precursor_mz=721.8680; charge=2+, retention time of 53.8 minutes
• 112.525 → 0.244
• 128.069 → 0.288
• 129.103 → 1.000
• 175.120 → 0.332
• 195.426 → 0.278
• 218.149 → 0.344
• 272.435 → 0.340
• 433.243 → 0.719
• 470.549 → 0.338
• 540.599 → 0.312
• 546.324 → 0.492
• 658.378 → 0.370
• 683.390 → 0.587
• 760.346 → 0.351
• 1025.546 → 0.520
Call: TSTQENVHLSQAK
Conf.: 0.90
Precursor mass error: +3.7 ppm
Explained intensity: 62%
Bond coverage: 5 of 12
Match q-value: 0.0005
From protein: Membrane-bound glycerophospholipid O-acyltransferase 2 (Mboat2, Q8R3I2)
Order not shown by the fragments: T1-Q4, E5-V7, S10-Q11, A12-K13
Assignments:
• 112.525 → 0.244 = unassigned
• 128.069 → 0.288 = unassigned
• 129.103 → 1.000 = y1-H2O
• 175.120 → 0.332 = unassigned
• 195.426 → 0.278 = unassigned
• 218.149 → 0.344 = y2
• 272.435 → 0.340 = unassigned
• 433.243 → 0.719 = y4
• 470.549 → 0.338 = unassigned
• 540.599 → 0.312 = unassigned
• 546.324 → 0.492 = y5
• 658.378 → 0.370 = unassigned
• 683.390 → 0.587 = y6
• 760.346 → 0.351 = b7
• 1025.546 → 0.520 = y9

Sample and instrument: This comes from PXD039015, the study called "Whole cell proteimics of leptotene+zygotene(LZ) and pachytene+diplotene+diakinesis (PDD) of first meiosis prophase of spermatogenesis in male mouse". The sample is from Mus musculus. FACS-sorted germ cells lysed in 5% SDS, reduced, alkylated, trypsin digested on S-Trap, StageTip desalted; nanoLC C18 120-min gradient, Q Exactive Plus data-dependent HCD top15, label-free quantification. Peptides were produced with trypsin as the protease. Recorded with HCD fragmentation (instrument: Q Exactive Plus).